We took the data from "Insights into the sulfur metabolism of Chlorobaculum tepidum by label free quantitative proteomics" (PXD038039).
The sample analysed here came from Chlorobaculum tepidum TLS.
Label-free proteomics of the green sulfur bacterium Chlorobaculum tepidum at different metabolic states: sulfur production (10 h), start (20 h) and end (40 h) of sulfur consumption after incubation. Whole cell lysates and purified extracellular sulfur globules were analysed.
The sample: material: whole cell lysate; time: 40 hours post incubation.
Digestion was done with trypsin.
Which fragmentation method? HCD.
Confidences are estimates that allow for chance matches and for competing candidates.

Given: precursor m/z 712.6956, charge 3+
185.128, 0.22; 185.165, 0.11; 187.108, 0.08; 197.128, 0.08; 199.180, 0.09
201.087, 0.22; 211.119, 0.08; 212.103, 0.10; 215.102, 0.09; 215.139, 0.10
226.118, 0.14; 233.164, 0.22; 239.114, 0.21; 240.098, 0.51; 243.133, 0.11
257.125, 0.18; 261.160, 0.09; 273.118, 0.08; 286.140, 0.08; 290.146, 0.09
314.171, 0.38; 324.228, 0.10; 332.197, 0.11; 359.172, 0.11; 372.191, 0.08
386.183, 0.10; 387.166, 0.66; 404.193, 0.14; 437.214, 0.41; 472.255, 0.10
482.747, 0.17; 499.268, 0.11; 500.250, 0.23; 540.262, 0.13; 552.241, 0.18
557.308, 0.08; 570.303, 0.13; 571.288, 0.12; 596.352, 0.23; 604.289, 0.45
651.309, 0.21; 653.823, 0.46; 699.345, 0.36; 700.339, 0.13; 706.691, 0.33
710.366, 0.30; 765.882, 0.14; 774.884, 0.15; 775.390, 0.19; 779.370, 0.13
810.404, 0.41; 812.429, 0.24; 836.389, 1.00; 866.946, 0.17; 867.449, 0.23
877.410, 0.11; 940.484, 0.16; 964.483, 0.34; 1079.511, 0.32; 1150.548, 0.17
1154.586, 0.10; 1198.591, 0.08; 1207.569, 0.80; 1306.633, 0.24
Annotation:
185.128	internal LA
187.108	internal VD-CO
201.087	internal AE
215.102	internal VD
215.139	internal EL-CO
233.164	internal FL-CO
239.114	b2-H2O
240.098	b2-NH3
243.133	internal EL
257.125	b2
261.160	internal FL
273.118	y2-NH3
290.146	y2
314.171	internal LAE
332.197	internal FLA
372.191	internal GADK
386.183	b3-H2O
387.166	b3-NH3
404.193	b3
437.214	y3
482.747	y8++
499.268	b4-H2O
500.250	b4-NH3
540.262	y9++
552.241	y4
570.303	b5-H2O
571.288	b5-NH3
604.289	y11++
651.309	y5
653.823	y12++
699.345	b6-H2O
706.691	p-H2O+++
710.366	y13++
765.882	y14-H2O++
774.884	y14++
775.390	y14++ isotope
779.370	y6
810.404	y15++
812.429	b7-H2O
836.389	y7
866.946	y16++
867.449	y16++ isotope
940.484	y17++
964.483	y8
1079.511	y9
1150.548	y10
1154.586	b11-H2O
1207.569	y11
1306.633	y12
Matches: {"QQFLAELVGADKGQVDFDR": "very high"}
Modifications: none | Calculated mass: 2135.0647 Da | Precursor mass error: +0.1 ppm | Explained intensity: 88% | Bond coverage: 16 of 18 | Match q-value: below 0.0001 | Source protein: Peptide ABC transporter, periplasmic peptide-binding protein (CT1632, Q8KBZ8) | Protein's organism: Chlorobaculum tepidum | Measured neutral mass: 2135.065 Da | Order not fixed by the main ion series: D18-R19